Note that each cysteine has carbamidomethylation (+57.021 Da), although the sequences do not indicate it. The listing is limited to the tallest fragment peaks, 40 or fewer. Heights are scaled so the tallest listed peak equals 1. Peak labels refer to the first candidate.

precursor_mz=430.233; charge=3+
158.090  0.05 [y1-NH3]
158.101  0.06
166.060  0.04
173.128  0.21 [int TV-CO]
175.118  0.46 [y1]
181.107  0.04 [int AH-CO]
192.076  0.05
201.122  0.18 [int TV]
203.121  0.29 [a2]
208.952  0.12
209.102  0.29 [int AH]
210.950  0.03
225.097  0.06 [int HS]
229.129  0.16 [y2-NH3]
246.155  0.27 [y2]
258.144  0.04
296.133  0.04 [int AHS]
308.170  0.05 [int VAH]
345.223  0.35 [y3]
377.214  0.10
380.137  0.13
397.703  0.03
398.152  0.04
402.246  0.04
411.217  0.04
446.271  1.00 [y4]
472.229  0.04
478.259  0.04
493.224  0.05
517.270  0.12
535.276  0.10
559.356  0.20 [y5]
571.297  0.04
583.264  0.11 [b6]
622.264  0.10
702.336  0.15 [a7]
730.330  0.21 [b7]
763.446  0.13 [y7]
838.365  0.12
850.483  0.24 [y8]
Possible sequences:
* MVAHSGFITVAR: low
* MVAHSGFLTVAR: low
I/L variants: identical fragment masses.
Observed mass: 1287.677 Da

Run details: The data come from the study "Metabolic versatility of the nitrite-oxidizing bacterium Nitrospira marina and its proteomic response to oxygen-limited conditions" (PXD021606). Sample: Nitrospira marina Nb-295. Filtered fixed cells lysed in SDS buffer; tube-gel trypsin digestion with reduction/alkylation; nanoLC C18 160 min gradient on Q Exactive Orbitrap, data-dependent top 15 MS/MS, m/z 380-1580. The proteins were cleaved with trypsin. The experiment used Q Exactive as its mass spectrometer.